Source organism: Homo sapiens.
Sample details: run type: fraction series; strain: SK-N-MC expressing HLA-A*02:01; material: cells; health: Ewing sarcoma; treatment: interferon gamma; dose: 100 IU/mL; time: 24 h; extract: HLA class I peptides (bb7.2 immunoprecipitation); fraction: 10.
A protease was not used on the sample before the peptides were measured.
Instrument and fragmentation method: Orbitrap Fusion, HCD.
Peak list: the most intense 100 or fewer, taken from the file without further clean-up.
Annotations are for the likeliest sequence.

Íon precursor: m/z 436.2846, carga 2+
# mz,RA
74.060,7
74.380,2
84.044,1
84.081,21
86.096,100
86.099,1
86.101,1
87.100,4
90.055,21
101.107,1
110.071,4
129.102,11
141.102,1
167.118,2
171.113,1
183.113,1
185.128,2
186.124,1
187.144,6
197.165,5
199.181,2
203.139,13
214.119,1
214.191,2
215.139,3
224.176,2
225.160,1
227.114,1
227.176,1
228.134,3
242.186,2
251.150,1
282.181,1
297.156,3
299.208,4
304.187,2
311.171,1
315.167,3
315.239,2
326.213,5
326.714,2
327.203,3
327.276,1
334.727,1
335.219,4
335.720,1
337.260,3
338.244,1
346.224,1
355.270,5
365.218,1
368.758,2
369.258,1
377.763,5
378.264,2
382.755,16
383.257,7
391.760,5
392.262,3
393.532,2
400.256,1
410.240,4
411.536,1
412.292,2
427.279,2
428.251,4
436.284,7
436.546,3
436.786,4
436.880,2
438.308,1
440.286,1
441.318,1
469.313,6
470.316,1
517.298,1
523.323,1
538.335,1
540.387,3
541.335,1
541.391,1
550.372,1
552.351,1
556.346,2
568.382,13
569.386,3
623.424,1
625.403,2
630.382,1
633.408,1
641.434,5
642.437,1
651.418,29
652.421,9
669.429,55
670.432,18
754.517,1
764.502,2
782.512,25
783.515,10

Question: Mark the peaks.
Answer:
86.096 → imm L/I
669.429 → b(7)
651.418 → b(7)-H2O
782.512 → b(8)
84.081 → imm K-NH3
90.055 → y(1)
670.432 → b(7) isotope
382.755 → b(8)-H2O++
568.382 → b(6)
203.139 → y(2)
783.515 → b(8) isotope
652.421 → b(7)-H2O isotope
436.284 → precursor++
74.060 → imm T
383.257 → b(8)-H2O++ isotope
469.313 → b(5)
187.144 → int(TI-CO)
355.270 → b(3)
641.434 → a(7)
326.213 → b(7)-H2O++
391.760 → b(8)++
436.786 → precursor++ isotope
87.100 → imm L/I isotope
335.219 → b(7)++
540.387 → a(6)
215.139 → int(TI)
569.386 → b(6) isotope
327.203 → int(LGGV)
337.260 → b(3)-H2O
228.134 → int(LGG)
315.167 → int(GGVT)
392.262 → b(8)++ isotope
412.292 → b(4)
304.187 → y(3)
427.279 → precursor-H2O++
764.502 → b(8)-H2O
242.186 → b(2)
185.128 → y(2)-H2O
214.191 → a(2)
224.176 → b(2)-H2O
326.714 → b(7)-H2O++ isotope
199.181 → int(LL-CO)
214.119 → int(GGV)
642.437 → a(7) isotope
335.720 → b(7)++ isotope
517.298 → y(6)
470.316 → b(5) isotope
754.517 → a(8)
630.382 → y(7)
171.113 → int(LG)
541.391 → a(6) isotope
227.176 → int(LL)
101.107 → a(1)
225.160 → b(2)-NH3
327.276 → a(3)
441.318 → a(5)
550.372 → b(6)-H2O
338.244 → b(3)-NH3

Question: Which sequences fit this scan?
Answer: KLLGGVTIA
Match probability: 0.99

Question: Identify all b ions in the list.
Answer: b2, b3, b4, b5, b6, b7 and b8.

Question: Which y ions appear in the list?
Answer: y1, y2, y3, y6 and y7.